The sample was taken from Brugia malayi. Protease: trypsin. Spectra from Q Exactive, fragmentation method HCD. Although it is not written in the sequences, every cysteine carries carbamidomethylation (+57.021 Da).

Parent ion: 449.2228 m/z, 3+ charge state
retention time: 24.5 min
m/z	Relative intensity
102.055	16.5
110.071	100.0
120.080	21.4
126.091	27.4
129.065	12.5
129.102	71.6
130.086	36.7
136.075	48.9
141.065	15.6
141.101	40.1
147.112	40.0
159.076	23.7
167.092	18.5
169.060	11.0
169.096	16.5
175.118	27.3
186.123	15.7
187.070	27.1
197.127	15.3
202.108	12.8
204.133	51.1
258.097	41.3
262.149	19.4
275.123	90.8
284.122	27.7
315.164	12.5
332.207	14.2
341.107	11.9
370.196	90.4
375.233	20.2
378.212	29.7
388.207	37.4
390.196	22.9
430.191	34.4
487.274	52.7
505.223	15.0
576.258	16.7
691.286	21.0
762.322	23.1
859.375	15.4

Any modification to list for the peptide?
None to report.

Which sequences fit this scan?
- HHIVPADADGEGK (prob. 99%)

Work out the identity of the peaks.
m/z 102.055: imm(E)
m/z 110.071: imm(H)
m/z 129.102: y1-H2O
m/z 130.086: y1-NH3
m/z 141.101: int. PA-CO
m/z 147.112: y1
m/z 159.076: int. AD-CO
m/z 167.092: y3^2
m/z 169.096: int. PA
m/z 186.123: y2-H2O
m/z 187.070: int. AD
m/z 197.127: int. VP
m/z 204.133: y2
m/z 275.123: b2
m/z 284.122: int. PAD
m/z 315.164: y3-H2O
m/z 370.196: b3-H2O
m/z 388.207: b3
m/z 390.196: y4
m/z 430.191: y9^2
m/z 487.274: b4
m/z 505.223: y5
m/z 576.258: y6
m/z 691.286: y7
m/z 762.322: y8
m/z 859.375: y9

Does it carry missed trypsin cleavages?
No site was missed.

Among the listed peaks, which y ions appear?
y1, y2, y3, y4, y5, y6, y7, y8 and y9.

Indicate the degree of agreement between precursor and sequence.
Taking 449.2214 as the calculated m/z, the error equals +3.2 ppm.

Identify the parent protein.
BMA-SAX-7, isoform i (Bma-sax-7, A0A1I9G775), residues 342 to 354; the same sequence is also encoded elsewhere (other genes: 1).